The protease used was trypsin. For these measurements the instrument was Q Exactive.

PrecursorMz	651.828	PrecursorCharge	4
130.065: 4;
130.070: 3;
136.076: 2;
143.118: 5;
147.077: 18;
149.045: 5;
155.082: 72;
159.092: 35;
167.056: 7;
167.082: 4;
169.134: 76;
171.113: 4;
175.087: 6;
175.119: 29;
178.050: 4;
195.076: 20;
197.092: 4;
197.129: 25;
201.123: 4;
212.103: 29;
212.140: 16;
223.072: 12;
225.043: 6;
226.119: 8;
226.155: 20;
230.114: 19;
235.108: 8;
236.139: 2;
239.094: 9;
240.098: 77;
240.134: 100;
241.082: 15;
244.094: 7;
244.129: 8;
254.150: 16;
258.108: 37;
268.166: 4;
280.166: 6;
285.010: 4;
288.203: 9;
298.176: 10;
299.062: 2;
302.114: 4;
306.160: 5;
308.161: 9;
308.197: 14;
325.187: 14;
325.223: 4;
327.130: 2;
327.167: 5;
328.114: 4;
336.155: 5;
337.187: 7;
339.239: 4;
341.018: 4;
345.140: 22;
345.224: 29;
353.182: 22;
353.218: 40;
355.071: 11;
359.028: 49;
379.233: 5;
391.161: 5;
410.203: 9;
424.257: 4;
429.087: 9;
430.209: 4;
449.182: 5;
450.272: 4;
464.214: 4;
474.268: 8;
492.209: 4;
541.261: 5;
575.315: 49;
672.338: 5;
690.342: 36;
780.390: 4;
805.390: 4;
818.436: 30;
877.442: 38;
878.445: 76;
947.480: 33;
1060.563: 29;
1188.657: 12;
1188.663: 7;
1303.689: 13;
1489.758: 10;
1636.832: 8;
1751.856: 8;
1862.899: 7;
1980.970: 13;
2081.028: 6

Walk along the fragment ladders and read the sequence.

The precursor has m/z 651.828 and charge 4+, which gives a neutral mass of 2603.283 Da.

y series, C-terminal end first, starting from the mass of water plus a proton (19.018):
y1 175.119: +156.101 = R
y2 288.203: +113.084 = L/I
y3 345.224: +57.021 = G
y4 474.268: +129.044 = E
y5 575.315: +101.047 = T
y6 690.342: +115.027 = D
y7 818.436: +128.094 = K
y8 947.480: +129.044 = E
y9 1060.563: +113.083 = L/I
y10 1188.657: +128.094 = K
y11 1303.689: +115.032 = D
y12 1489.758: +186.069 = W
y13 1636.832: +147.074 = F
y14 1751.856: +115.024 = D
y16 1980.970: +229.114 = a gap that could be Q + T
Delta (MH+ - last y): 623.32 = an open gap

From these steps alone: [623.32 Da][229.114 Da]DFWDKLEKDTEGLR. Each L may be isoleucine.

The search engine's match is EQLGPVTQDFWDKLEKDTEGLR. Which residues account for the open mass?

The gap of 623.32 is EQLGPV, calculated 623.328.
The gap of 229.114 is TQ, calculated 229.106.
Total: 2603.287 Da calculated, 2603.283 Da from the precursor.

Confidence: secure
Annotation: {"240.098": "b2-H2O", "575.315": "y5", "258.108": "b2", "690.342": "y6", "159.092": "imm(W)", "947.480": "y8", "818.436": "y7", "345.224": "y3", "1060.563": "y9", "175.119": "y1", "345.140": "internal-TQD", "353.182": "b3-H2O", "230.114": "a2", "254.150": "internal-GPV", "241.082": "b2-NH3", "1980.970": "y16", "1303.689": "y11", "1188.657": "y10", "1489.758": "y12", "298.176": "internal-PVT", "410.203": "b4-H2O", "288.203": "y2", "1751.856": "y14", "474.268": "y4", "1636.832": "y13", "1862.899": "y15-NH3", "280.166": "internal-PVT-H2O", "541.261": "internal-PVTQD", "391.161": "internal-QDF", "449.182": "internal-DFW", "492.209": "internal-TQDF", "430.209": "internal-WDK", "268.166": "internal-LGP", "327.130": "internal-TQD-H2O"}